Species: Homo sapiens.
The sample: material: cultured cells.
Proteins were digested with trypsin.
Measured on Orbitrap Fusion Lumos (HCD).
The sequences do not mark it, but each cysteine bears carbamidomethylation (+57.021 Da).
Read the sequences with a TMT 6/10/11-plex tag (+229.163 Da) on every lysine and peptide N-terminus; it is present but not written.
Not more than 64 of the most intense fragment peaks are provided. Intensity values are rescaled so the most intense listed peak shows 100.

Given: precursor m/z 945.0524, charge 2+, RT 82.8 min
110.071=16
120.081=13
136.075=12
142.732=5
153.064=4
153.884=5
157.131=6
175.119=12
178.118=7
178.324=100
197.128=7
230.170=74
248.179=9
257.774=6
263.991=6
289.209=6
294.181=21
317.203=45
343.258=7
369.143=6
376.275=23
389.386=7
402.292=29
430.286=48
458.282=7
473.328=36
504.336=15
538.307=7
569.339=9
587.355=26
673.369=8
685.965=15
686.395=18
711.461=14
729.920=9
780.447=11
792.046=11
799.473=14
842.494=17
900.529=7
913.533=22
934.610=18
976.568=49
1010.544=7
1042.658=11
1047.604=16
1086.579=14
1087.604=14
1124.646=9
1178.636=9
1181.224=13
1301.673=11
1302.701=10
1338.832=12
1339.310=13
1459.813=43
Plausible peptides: {"SIPLAMAPVFEQK": "99%"}
Theoretical neutral mass: 1888.0898 Da; Error: +0.2 ppm; Matched intensity: 46%; Cleavages seen: 8 of 12; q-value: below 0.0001; Protein match: Coatomer subunit gamma-2 (COPG2, Q9UBF2); Residues: 578-590; Species: Homo sapiens; Neutral mass: 1888.090 Da; Residues whose order the peaks leave open: P3-A5, P8-V9, F10-E11
Fragment assignments:
230.170 → whole tag
976.568 → y(6)
430.286 → b(2)
317.203 → b(1)
1459.813 → y(11)
402.292 → a(2)
376.275 → y(1)
913.533 → b(7)
842.494 → b(6)
1047.604 → y(7)
504.336 → y(2)
711.461 → b(5)
120.081 → immonium F
780.447 → y(4)
1178.636 → y(8)
673.369 → y(10)-NH3^2+
289.209 → a(1)